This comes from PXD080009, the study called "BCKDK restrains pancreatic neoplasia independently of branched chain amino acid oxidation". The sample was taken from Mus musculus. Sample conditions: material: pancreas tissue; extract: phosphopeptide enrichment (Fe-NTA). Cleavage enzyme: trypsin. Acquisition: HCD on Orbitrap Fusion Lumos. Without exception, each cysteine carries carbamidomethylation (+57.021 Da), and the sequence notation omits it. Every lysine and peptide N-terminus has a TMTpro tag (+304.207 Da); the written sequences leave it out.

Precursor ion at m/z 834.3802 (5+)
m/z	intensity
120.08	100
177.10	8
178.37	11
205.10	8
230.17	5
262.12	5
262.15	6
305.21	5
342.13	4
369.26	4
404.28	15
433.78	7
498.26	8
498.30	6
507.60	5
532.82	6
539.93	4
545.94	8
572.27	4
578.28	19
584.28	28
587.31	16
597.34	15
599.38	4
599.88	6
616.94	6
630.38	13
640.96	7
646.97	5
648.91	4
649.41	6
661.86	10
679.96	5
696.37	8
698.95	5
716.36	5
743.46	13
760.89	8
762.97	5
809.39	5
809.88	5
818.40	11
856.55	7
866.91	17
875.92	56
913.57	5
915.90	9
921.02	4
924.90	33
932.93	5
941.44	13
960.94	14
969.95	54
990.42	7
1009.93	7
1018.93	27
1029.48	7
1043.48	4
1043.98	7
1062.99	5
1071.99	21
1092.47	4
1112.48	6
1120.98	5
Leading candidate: VPELLGPEDQLVLGPDQPEDEVGES(+79.97)S(+79.97)EEEPVESR (fairly confident)
Mods: phosphorylation on S25 and phosphorylation on S26
Error: -0.6 ppm
Cleavages seen: 8 of 33
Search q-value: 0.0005
Protein match: Caveolae-associated protein 3 (Cavin3, Q91VJ2)
Labelled peaks: 262.15 (y2), 305.21 (whole tag), 404.28 (b1), 587.31 (y5), 630.38 (b3), 716.36 (y6), 743.46 (b4), 856.55 (b5), 913.57 (b6)